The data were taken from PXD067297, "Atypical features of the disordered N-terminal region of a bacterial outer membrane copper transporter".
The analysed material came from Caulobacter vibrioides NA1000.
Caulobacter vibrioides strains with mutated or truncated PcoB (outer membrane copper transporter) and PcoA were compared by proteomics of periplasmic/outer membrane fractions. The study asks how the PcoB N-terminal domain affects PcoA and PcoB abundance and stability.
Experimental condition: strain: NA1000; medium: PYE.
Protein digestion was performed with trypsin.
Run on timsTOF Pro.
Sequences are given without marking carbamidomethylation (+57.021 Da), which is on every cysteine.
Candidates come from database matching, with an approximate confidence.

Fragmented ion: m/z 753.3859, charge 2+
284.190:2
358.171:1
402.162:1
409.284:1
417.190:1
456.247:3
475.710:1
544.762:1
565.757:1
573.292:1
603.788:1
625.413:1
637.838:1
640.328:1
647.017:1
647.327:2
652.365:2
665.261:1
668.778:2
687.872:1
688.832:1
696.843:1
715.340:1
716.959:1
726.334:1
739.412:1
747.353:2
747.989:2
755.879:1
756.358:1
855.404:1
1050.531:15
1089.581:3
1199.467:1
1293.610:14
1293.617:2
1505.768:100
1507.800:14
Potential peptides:
* LVAGDPVSGHRPSVD	99%
Modified residues: none | Molecular formula: C64H104N20O22 | Intensity explained: 68% | Bonds covered: 7 of 14 | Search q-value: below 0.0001 | Protein: Protein-glutamate methylesterase/protein-glutamine glutaminase 1 (cheB1, O87717) | Protein positions: 246-260 | Observed mass: 1504.757 Da | Cleavage: one end was not made by the enzyme | Residues whose order the peaks leave open: A3-D5, P6-V7, G9-H10, P12-D15
Ion assignments: 1505.768 p | 1050.531 y10 | 1089.581 b11 | 456.247 b5 | 652.365 b7 | 1293.617 y13 | 696.843 y14++ | 739.412 b8 | 417.190 y4 | 573.292 y5